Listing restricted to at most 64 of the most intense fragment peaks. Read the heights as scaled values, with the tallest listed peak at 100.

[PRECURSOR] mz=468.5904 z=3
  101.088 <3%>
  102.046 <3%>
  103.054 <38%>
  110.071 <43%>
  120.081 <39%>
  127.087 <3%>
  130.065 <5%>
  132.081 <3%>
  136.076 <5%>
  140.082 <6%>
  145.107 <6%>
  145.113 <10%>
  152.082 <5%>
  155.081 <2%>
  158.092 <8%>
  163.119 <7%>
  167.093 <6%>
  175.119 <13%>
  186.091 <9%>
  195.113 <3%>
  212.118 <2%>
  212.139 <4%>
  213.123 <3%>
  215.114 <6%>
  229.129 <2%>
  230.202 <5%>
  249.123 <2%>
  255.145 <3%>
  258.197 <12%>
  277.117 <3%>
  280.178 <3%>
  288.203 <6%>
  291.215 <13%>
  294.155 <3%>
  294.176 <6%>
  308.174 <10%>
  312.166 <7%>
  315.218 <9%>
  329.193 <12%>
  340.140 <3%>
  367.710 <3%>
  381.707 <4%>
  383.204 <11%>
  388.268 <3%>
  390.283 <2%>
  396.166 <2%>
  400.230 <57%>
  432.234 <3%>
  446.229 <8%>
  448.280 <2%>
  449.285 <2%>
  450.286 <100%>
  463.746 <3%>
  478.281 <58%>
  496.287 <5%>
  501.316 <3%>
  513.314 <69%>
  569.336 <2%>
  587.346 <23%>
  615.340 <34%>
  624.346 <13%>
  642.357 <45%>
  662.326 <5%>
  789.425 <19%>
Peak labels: 175.119 -> y1 | 329.193 -> y3 | 400.230 -> y4 | 513.314 -> y5 | 642.357 -> y6 | 789.425 -> y7 | 463.746 -> y8^2 | 258.197 -> b1 | 315.218 -> b2 | 478.281 -> b3 | 615.340 -> b4 | 308.174 -> b4^2 | 381.707 -> b5^2 | 446.229 -> b6^2 | 158.092 -> y1-NH3 | 255.145 -> y2-NH3 | 312.166 -> y3-NH3 | 383.204 -> y4-NH3 | 496.287 -> y5-NH3 | 624.346 -> y6-H2O | 230.202 -> a1 | 450.286 -> a3 | 587.346 -> a4 | 127.087 -> internal GP-CO | 155.081 -> internal GP | 249.123 -> internal FE-CO | 277.117 -> internal FE | 110.071 -> imm. H | 120.081 -> imm. F | 136.076 -> imm. Y
Leading candidate: (+144.10)-LGYHFELAGPR (99%)
Modifications: an iTRAQ 4-plex tag on the N-terminus
Chemical formula: C63[13C]3H98N17[15N]O16
Theoretical neutral mass: 1402.7479 Da
Precursor error: +1.0 ppm
Cleavages seen: 9 of 10
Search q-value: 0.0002
Protein's organism: Homo sapiens

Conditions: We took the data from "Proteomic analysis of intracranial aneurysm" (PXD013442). Organism(s): Homo sapiens. Enzyme: trypsin. The measurements used LTQ Orbitrap as the mass spectrometer and HCD for fragmentation.